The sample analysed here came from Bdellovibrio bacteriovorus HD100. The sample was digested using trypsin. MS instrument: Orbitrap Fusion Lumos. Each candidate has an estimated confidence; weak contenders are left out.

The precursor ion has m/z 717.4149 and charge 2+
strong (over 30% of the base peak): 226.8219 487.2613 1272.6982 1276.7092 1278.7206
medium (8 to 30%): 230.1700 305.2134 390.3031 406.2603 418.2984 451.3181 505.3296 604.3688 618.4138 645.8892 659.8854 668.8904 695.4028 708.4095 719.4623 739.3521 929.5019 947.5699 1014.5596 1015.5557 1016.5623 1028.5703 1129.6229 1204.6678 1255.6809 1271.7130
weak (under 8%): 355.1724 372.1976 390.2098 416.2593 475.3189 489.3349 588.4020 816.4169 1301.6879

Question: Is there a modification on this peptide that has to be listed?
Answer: Yes, it has a TMTpro tag on the N-terminus.

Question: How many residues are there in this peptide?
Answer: 11 residues long.

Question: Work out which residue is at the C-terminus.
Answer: Residue: proline (P).

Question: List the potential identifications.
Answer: {"(+304.21)-TVLTIDTGGRP": "confident, 99%"}

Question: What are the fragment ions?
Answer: 305.2134 -> tag ion | 372.1976 -> internal TGGR | 406.2603 -> b1 | 487.2613 -> y5 | 505.3296 -> b2 | 618.4138 -> b3 | 659.8854 -> b10 2+ | 708.4095 -> precursor-H2O 2+ | 719.4623 -> b4 | 816.4169 -> y8 | 929.5019 -> y9 | 947.5699 -> b6 | 1028.5703 -> y10

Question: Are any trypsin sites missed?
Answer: The peptide contains none.

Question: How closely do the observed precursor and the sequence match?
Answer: Theoretical m/z = 717.4178, thus error = -4.0 ppm.

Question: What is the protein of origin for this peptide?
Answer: Microcin C7 self-immunity protein (mccF, Q6MLQ7), residues 299 to 309.

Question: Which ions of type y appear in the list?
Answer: y5, y8, y9 and y10.